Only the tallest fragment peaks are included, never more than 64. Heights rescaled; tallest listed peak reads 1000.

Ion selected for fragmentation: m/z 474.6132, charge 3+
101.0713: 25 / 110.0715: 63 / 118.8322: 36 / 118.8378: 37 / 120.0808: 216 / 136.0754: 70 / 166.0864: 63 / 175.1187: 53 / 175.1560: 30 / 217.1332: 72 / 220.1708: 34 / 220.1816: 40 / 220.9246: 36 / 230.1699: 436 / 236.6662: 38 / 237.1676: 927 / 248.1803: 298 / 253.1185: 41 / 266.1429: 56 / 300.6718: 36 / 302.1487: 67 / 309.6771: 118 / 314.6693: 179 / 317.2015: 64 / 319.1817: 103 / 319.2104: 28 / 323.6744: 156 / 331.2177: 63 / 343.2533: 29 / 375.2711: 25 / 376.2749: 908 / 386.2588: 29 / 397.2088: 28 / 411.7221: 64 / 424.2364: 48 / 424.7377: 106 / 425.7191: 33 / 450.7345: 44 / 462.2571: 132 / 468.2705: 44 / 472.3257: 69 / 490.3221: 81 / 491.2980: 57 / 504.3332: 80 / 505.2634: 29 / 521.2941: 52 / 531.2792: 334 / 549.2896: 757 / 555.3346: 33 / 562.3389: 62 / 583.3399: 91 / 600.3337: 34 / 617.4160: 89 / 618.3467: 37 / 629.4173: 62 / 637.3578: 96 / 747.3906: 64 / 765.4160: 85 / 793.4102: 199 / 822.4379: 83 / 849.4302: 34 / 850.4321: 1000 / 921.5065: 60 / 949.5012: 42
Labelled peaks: Imm-F at 120.0808, whole tag at 230.1699, y2²⁺ at 237.1676, int(PFG) at 302.1487, b1 at 331.2177, y1 at 376.2749, b2 at 462.2571, a3 at 521.2941, b3-H2O at 531.2792, b3 at 549.2896, y4 at 629.4173, a5 at 765.4160, b5 at 793.4102, a6 at 822.4379, b6 at 850.4321, a7 at 921.5065, b7 at 949.5012
Likeliest peptide: [TMT6plex]-TMSPFGVPK[TMT6plex]
Probability correct: 99%
Modifications: a TMT 6/10/11-plex tag on the N-terminus and a TMT 6/10/11-plex tag on K9 | Calculated monoisotopic mass: 1420.8154 Da | Mass error: +1.7 ppm | Backbone bonds with an ion: 7 of 8 | Neutral mass: 1420.818 Da | Order not fixed by the main ion series: P4-F5

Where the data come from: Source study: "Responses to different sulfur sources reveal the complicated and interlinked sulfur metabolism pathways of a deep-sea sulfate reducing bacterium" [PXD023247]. Material from Oceanidesulfovibrio marinus was analysed. Recorded for this sample: run type: fraction series; strain: CS1; material: cells. Protease: trypsin. The mass spectrometer used was Q Exactive Plus, with HCD as the fragmentation method.